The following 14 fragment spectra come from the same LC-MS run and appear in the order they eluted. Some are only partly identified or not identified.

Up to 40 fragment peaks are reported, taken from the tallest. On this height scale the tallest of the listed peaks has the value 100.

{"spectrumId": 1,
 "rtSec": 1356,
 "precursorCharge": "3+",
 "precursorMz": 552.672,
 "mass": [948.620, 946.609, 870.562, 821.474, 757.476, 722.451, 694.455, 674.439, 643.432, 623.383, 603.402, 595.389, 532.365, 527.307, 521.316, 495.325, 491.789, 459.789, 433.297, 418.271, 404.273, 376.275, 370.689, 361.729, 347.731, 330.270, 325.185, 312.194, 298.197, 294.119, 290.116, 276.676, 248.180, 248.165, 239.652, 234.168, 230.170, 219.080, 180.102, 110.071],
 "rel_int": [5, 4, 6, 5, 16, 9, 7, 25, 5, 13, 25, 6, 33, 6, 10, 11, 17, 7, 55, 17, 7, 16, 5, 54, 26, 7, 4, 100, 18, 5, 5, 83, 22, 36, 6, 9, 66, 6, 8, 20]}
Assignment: (tmt)-KHGAVIM(ox)AAVGK(tmt) [likely]; alternatively K(tmt)HGAVIM(ox)AAVGK(tmt) [unlikely]
The fragments leave the site open.
Ions assigned (first sequence): 312.19 b4^2, 276.68 b3^2, 230.17 tag ion, 433.30 y2, 361.73 b5^2, 248.17 b2^2, 532.37 y3, 603.40 y4, 674.44 y5, 110.07 H immonium, 418.27 b6^2, 491.79 b7^2, 757.48 y6-CH4SO, 376.28 y1, 623.38 b4, 495.33 b2, 722.45 b5, 330.27 a1, 694.46 a5, 870.56 y7-CH4SO, 595.39 a4, 219.08 internal M(ox)A, 527.31 b8^2, 239.65 b2-NH3^2, 290.12 internal M(ox)AA, 821.47 y6

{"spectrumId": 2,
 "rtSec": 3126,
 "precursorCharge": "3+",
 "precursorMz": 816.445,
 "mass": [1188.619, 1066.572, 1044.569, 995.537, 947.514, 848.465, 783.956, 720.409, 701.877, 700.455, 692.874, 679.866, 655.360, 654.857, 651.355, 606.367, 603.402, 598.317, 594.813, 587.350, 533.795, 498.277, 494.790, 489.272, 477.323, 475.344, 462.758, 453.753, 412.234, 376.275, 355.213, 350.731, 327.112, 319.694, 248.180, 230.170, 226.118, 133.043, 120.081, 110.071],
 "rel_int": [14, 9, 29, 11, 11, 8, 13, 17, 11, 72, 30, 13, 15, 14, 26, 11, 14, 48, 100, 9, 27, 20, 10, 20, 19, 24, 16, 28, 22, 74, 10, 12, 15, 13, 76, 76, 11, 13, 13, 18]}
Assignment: (tmt)-VATHANTAAELAAFQNETK(tmt) as its M+2 isotope [confident]
Residues whose order the peaks leave open: V1-H4, A12-F14
Ions assigned: 230.17 tag ion, 376.28 y1, 598.32 b10^2, 453.75 b7-H2O^2, 533.80 b9^2, 412.23 b6^2, 498.28 b8^2, 489.27 b8-H2O^2, 477.32 y2, 110.07 H immonium, 720.41 y4, 462.76 b7^2, 655.36 b11^2 iso1, 654.86 b11^2, 319.69 b4^2, 120.08 F immonium, 995.54 b8, 606.37 y3, 355.21 b5^2, 848.47 y5

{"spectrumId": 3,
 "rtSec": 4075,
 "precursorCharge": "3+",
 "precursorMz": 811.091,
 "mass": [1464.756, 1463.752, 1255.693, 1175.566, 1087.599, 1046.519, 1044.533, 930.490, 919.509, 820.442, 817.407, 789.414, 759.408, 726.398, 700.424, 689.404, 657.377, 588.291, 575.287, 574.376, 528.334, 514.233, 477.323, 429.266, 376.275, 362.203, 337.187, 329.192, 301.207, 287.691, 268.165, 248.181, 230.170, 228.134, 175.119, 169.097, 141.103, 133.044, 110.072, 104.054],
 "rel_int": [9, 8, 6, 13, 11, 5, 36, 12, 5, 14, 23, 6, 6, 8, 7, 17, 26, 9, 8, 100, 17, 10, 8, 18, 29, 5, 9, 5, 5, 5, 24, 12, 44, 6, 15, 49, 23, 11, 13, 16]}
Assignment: (tmt)-AQVEC(cam)LNMPAPAVMDPTK(tmt) as its M+1 isotope [confident]
Residues whose order the peaks leave open: P9-A10, P11-A12
Ions assigned: 574.38 y3, 169.10 internal PA, 230.17 tag ion, 1044.53 b7, 376.28 y1, 657.38 b4, 268.17 internal PAV, 817.41 b5, 141.10 internal PA-CO, 429.27 b2, 689.40 y4, 528.33 b3, 104.05 M immonium, 820.44 y5, 1175.57 b8, 930.49 b6, 1087.60 y8, 133.04 C(cam) immonium, 514.23 internal PAVMD, 337.19 internal PAPA, 477.32 y2, 1255.69 y10, 789.41 a5, 228.13 internal QV, 301.21 b1, 919.51 y6, 287.69 y3^2

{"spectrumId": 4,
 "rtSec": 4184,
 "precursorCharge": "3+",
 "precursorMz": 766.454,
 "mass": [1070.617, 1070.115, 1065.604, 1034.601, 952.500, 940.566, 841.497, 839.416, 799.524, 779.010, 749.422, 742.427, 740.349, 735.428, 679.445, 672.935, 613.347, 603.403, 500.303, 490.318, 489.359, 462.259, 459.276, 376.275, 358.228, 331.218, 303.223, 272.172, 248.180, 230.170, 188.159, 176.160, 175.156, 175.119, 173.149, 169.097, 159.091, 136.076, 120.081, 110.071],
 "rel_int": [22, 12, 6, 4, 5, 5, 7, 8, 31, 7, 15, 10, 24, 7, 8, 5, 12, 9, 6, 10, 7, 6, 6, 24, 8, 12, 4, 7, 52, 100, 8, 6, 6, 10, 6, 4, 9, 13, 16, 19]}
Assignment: (tmt)-TMYDVLSTK(tmt)PVLNK(tmt) as its M+1 isotope [confident]
Residues whose order the peaks leave open: Y3-D4, S7-K9, P10-V11
Ions assigned: 230.17 tag ion, 799.52 y5, 376.28 y1, 740.35 b4, 749.42 b9^2, 136.08 Y immonium, 331.22 b1, 490.32 y2, 603.40 y3, 839.42 b5, 779.01 y10^2, 462.26 b2, 952.50 b6, 672.94 y8^2, 303.22 a1

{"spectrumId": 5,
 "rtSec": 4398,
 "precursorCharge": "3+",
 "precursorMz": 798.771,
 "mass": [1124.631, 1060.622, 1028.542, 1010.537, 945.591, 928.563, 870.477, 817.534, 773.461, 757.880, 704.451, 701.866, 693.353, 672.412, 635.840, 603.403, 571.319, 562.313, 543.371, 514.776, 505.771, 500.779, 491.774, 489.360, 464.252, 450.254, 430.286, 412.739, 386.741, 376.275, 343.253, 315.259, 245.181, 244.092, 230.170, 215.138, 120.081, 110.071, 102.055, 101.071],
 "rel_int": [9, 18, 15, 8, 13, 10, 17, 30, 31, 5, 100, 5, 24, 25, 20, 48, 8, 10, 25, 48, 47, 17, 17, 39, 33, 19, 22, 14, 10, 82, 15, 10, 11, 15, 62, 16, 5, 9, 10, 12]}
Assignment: (tmt)-ISIEM(ox)NGTLEDQLTNLK(tmt) as its M+1 isotope [probable]; alternatively (tmt)-ISIEM(ox)N(deam)GTLEDQLTNLK(tmt) [unlikely]
Deamidation and a 13C precursor both add about 1 Da.
Residues whose order the peaks leave open: M5-E10
Ions assigned (first sequence): 704.45 y4, 376.28 y1, 230.17 tag ion, 603.40 y3, 489.36 y2, 817.53 y5, 543.37 b3, 672.41 b4, 430.29 b2, 1060.62 y7, 215.14 internal TL, 244.09 internal DQ, 343.25 b1, 945.59 y6, 101.07 Q immonium, 245.18 y2^2, 315.26 a1, 102.06 E immonium, 928.56 y6-NH3

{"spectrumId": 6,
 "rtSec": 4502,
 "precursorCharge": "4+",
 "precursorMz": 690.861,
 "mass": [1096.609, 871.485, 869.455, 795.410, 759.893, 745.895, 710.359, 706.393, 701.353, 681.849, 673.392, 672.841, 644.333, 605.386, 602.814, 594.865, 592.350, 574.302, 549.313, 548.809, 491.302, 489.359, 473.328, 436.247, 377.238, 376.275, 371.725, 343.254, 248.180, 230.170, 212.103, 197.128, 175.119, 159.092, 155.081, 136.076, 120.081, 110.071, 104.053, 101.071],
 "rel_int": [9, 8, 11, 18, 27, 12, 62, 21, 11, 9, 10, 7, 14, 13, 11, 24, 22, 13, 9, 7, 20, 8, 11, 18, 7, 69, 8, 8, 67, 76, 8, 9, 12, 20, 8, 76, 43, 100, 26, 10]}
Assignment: (tmt)-YLVHEFEGTGGVALGMYNTDK(tmt) as its M+1 isotope [confident]
Residues whose order the peaks leave open: Y1-V3, F6-E7, T9-G10, L14-M16
Ions assigned: 110.07 H immonium, 230.17 tag ion, 136.08 Y immonium, 376.28 y1, 710.36 b11^2, 120.08 F immonium, 759.89 b12^2, 104.05 M immonium, 592.35 y3, 706.39 y4, 491.30 y2, 795.41 b13^2, 436.25 b5^2, 644.33 b9-H2O^2, 574.30 b7^2, 605.39 b3, 701.35 b11-H2O^2, 602.81 b8^2, 869.46 y5, 681.85 b10^2, 871.49 b5, 371.73 b4^2, 672.84 b10-H2O^2

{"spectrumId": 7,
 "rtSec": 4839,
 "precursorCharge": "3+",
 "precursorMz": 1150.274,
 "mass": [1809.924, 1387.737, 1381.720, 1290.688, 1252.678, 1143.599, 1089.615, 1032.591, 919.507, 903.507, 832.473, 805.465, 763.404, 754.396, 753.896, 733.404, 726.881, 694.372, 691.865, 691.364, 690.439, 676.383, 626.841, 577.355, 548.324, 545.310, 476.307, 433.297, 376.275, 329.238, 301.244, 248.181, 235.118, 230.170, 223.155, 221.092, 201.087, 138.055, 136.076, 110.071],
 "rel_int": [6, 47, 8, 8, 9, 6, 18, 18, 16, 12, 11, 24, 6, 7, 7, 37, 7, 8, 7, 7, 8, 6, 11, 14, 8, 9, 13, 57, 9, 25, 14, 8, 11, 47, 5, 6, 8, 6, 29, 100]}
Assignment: (tmt)-VFTLDNLGYEAEVGALHPGGTTAAVGGADGK(tmt) as its M+3 isotope [confident]
Residues whose order the peaks leave open: A11-H17, G19-A23, G27-A28
Ions assigned: 110.07 H immonium, 433.30 y2, 230.17 tag ion, 1387.74 y14, 733.40 y6, 136.08 Y immonium, 329.24 b1, 805.47 b5, 1032.59 b7, 1089.62 b8, 919.51 b6, 301.24 a1, 577.36 b3, 476.31 b2, 903.51 y8, 832.47 y7, 235.12 internal HP, 376.28 y1, 1252.68 b9, 201.09 internal EA, 1381.72 b10, 1290.69 y13, 694.37 y14^2, 548.32 y3, 690.44 b4, 754.40 y15-H2O^2 iso1, 753.90 y15-H2O^2, 676.38 y5, 1143.60 precursor-NH3^3, 221.09 internal GY

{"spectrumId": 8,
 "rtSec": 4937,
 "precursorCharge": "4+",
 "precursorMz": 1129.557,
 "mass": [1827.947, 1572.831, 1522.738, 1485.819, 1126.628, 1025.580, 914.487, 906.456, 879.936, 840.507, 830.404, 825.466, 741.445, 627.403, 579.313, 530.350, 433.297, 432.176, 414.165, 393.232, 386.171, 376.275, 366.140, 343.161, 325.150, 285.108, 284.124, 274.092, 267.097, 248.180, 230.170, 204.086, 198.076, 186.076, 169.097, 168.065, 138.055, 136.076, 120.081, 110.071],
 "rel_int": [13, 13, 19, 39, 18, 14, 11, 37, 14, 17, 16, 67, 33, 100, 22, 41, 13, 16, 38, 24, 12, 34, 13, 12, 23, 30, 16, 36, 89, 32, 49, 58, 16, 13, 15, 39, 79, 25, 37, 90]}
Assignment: (tmt)-YWPTEPGEYAVHVLC(cam)NNEDIQHSPFM(ox)AEIVNPPGK(tmt) as its M+2 isotope [likely]; alternatively (tmt)-YWPTEPGEYAVHVLC(cam)NNEDIQHSP(ox)FMAEIVNPPGK(tmt) as its M+2 isotope [unlikely]
The fragments leave the site open.
Ions assigned (first sequence): 627.40 y4, 110.07 H immonium, 230.17 tag ion, 530.35 y3, 906.46 b5, 120.08 F immonium, 376.28 y1, 741.45 y5, 136.08 Y immonium, 393.23 b1, 579.31 b2, 1522.74 b11, 840.51 y6, 284.12 internal EPG, 830.40 b12^2, 879.94 b13^2, 433.30 y2

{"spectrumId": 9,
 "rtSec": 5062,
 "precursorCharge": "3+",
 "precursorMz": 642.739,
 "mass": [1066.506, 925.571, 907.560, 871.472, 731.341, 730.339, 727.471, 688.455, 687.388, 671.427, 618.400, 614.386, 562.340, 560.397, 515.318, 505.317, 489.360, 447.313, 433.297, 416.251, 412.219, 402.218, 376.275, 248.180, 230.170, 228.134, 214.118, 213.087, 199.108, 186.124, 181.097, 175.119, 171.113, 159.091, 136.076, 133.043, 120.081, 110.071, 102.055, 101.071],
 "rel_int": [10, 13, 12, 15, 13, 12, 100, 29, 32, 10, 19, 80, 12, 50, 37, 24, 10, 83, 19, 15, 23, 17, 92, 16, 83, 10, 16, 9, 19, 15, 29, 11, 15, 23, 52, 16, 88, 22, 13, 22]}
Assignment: (tmt)-WVVIPTVNVQLAK(tmt) as its M+1 isotope [confident]
Residues whose order the peaks leave open: P5-T6, V7-V9
Ions assigned: 727.47 b4, 376.28 y1, 447.31 y2, 230.17 tag ion, 614.39 b3, 560.40 y3, 515.32 b2, 688.46 y4, 181.10 internal PT-H2O, 159.09 W immonium, 412.22 internal PTVN, 101.07 Q immonium, 199.11 internal PT, 214.12 internal VN, 186.12 internal VN-CO, 171.11 internal PT-CO, 416.25 b1, 925.57 b6, 907.56 b6-H2O, 228.13 internal VQ, 671.43 y4-NH3

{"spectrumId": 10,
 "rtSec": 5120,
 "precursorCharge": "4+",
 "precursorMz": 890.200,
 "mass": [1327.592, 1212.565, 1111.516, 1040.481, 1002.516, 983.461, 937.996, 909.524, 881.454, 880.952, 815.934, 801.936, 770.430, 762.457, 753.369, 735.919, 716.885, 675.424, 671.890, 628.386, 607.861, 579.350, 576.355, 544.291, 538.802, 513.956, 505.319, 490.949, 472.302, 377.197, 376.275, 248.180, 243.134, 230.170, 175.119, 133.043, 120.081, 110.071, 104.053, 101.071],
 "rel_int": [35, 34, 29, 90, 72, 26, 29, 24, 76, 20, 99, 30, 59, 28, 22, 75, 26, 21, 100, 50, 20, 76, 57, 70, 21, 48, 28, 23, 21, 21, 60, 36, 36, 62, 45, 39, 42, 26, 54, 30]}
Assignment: (tmt)-K(tmt)QVEVDGQQC(cam)MLEILDTAGTEQFTAMR as its M+1 isotope [confident]
Residues whose order the peaks leave open: K1-E4, V5-D6, T20-E21, Q22-T24, A25-M26
Ions assigned: 671.89 b8^2, 815.93 b10^2, 1040.48 y9, 881.45 b11^2, 579.35 b6^2, 735.92 b9^2, 1002.52 b13^2, 230.17 tag ion, 104.05 M immonium, 175.12 y1, 120.08 F immonium, 133.04 C(cam) immonium, 243.13 internal LE, 1327.59 y12, 1212.57 y11, 101.07 Q immonium, 938.00 b12^2, 1111.52 y10, 983.46 y8, 753.37 y6, 472.30 b4^2, 377.20 y3, 607.86 b7^2

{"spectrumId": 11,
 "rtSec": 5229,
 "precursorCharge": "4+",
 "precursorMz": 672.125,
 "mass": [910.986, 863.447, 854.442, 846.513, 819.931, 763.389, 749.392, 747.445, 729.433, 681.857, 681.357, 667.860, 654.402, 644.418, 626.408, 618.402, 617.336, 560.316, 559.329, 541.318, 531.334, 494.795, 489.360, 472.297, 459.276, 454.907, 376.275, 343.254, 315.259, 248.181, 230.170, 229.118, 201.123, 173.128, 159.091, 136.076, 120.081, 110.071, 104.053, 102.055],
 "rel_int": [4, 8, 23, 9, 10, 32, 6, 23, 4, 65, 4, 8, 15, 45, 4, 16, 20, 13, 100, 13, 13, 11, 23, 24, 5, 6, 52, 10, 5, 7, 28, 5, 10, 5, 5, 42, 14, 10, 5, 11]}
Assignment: (tmt)-SK(tmt)ENAMNEYISLVEELK(tmt) as its M+1 isotope [confident]
Residues whose order the peaks leave open: S1-N4
Ions assigned: 681.86 b8^2, 376.28 y1, 136.08 Y immonium, 763.39 b9^2, 230.17 tag ion, 489.36 y2, 747.45 y4, 854.44 b11-H2O^2, 617.34 b7^2, 618.40 y3, 560.32 b6^2, 494.80 b5^2, 102.06 E immonium, 819.93 b10^2, 201.12 internal IS, 846.51 y5, 863.45 b11^2, 459.28 b4^2, 229.12 internal VE, 173.13 internal IS-CO, 104.05 M immonium, 910.99 b12-H2O^2, 729.43 y4-H2O

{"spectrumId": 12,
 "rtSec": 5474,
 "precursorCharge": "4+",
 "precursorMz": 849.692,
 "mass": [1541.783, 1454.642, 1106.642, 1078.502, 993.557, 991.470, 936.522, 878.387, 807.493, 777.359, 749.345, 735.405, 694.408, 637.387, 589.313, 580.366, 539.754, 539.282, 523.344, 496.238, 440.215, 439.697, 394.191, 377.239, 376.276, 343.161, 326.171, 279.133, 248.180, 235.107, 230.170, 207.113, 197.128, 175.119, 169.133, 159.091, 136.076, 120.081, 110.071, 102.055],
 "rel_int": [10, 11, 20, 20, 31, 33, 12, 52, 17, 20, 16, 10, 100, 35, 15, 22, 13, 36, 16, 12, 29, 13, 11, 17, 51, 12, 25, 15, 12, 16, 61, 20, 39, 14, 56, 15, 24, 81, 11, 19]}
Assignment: (tmt)-GSNTC(cam)ELSFDNVPVPVENVIGEIGGGFK(tmt) as its M+2 isotope [probable]
Residues whose order the peaks leave open: G1-T4, F9-N11, V12-V19, G21-E22
Ions assigned: 694.41 y5, 120.08 F immonium, 230.17 tag ion, 169.13 internal VP-CO, 878.39 b6, 376.28 y1, 197.13 internal VP, 539.28 internal PVENV, 637.39 y4, 991.47 b7, 993.56 y8, 440.22 internal PVEN, 326.17 internal PVE, 580.37 y3, 207.11 internal SF-CO, 1078.50 b8, 1106.64 y9, 102.06 E immonium, 807.49 y6, 749.35 b5, 235.11 internal SF, 523.34 y2, 589.31 b4, 343.16 internal VEN, 1454.64 b11

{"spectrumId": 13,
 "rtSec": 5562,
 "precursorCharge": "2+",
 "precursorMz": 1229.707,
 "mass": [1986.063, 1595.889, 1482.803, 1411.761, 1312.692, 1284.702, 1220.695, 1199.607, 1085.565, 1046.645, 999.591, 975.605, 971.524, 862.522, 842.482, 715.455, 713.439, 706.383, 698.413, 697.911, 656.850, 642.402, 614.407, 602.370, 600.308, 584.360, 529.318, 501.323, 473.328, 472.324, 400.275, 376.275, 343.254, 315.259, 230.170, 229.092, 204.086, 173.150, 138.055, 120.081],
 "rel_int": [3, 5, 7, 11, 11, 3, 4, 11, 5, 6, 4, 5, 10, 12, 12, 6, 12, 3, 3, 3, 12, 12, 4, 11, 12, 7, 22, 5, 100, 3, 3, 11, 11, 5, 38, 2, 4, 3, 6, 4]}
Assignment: (tmt)-LGEIAEENNLVAIFLEPK(tmt) as its M+1 isotope [confident]
Residues whose order the peaks leave open: none
Ions assigned: 473.33 y2, 230.17 tag ion, 529.32 b3, 862.52 y5, 642.40 b4, 842.48 b6, 713.44 b5, 602.37 y3, 376.28 y1, 1199.61 b9, 1312.69 b10, 343.25 b1, 1411.76 b11, 971.52 b7, 1482.80 b12, 584.36 y3-H2O, 715.46 y4, 1046.65 y7, 975.61 y6, 315.26 a1, 1595.89 b13, 501.32 a3, 1085.57 b8, 614.41 a4, 1220.70 precursor-NH3^2, 120.08 F immonium, 400.28 b2, 1284.70 a10, 229.09 internal NN

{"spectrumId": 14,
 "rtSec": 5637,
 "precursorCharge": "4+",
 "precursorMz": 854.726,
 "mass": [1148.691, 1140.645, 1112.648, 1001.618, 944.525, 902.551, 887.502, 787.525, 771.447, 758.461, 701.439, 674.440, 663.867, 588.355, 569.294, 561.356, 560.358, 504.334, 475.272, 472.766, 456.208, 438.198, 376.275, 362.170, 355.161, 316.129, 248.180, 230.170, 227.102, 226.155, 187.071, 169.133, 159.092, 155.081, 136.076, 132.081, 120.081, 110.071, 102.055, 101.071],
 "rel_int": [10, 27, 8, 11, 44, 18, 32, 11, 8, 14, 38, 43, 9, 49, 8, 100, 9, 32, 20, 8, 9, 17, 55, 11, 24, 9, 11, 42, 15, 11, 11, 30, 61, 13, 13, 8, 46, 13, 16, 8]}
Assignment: (tmt)-SSALIGEGPVWEEPEQTLLFVDIIGQK(tmt) as its M+2 isotope [confident]
Residues whose order the peaks leave open: S1-A3, P9-V10, W11-L19
Ions assigned: 561.36 y3, 159.09 W immonium, 376.28 y1, 588.36 b4, 120.08 F immonium, 944.53 b8, 674.44 y4, 230.17 tag ion, 701.44 b5, 504.33 y2, 887.50 b7, 1140.65 b10, 355.16 internal PEQ, 475.27 b3, 902.55 y6, 102.06 E immonium, 227.10 internal EP, 758.46 b6, 155.08 internal GP, 187.07 internal GE, 787.53 y5, 362.17 internal FVD, 1001.62 y7, 1148.69 y8, 456.21 internal PEQT, 316.13 internal WE, 560.36 a4, 1112.65 a10, 101.07 Q immonium, 569.29 internal PEQTL

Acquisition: Sample source (organism): Oreochromis niloticus niloticus. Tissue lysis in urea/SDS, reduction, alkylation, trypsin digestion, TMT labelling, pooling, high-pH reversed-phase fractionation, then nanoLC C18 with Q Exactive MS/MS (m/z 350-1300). Sample details: fraction: 10. Digestion protease: trypsin. Instrument = Q Exactive; fragmentation = HCD.